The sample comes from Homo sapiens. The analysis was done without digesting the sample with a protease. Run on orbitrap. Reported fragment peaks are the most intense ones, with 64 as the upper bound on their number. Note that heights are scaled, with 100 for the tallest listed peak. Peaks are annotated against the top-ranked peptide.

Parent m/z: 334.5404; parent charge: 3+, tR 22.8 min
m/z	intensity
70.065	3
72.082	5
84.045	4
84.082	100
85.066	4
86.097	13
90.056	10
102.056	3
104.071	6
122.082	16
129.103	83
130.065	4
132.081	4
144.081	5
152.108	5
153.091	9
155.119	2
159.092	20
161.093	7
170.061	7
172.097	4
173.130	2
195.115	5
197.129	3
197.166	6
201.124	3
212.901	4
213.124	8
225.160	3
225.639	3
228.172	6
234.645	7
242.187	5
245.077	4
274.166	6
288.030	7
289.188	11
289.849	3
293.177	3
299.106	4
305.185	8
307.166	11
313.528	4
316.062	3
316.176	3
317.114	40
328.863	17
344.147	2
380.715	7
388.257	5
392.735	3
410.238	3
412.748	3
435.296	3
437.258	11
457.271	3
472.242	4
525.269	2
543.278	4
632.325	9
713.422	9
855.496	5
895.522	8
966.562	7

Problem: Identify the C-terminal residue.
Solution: A = alanine.

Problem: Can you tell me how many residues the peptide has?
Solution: Length: 9 residues.

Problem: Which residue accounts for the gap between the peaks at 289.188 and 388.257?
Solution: The gap equals 99.069 and corresponds to valine (V), which has a residue mass of 99.068.

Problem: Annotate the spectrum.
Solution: y1 +A at 90.06, y2 +A at 161.09, y3 +K at 289.19, y4 +V at 388.26, y6 +DE at 632.33, y7(2+) +K at 380.72, y8(2+) +L at 437.26, b2 +KL at 242.19, b6 at 713.42, y8-H2O at 855.50, b2-NH3 at 225.16, b4-NH3(2+) at 234.65, b7-NH3(2+) at 412.75, b8-NH3 at 895.52, parent-NH3(3+) at 328.86, int DEV at 344.15, int KDEV at 472.24, Imm-V at 72.08, Imm-E-H2O at 84.05, Imm-K-NH3 at 84.08, Imm-L/I at 86.10, Imm-E at 102.06

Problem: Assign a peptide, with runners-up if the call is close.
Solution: KLKDEVKAA
Reliability: firm, 99%
Alternative assignments: none close

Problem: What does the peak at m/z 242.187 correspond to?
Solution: m/z 242.187 is b2: the first 2 residues (KL), charge 1+.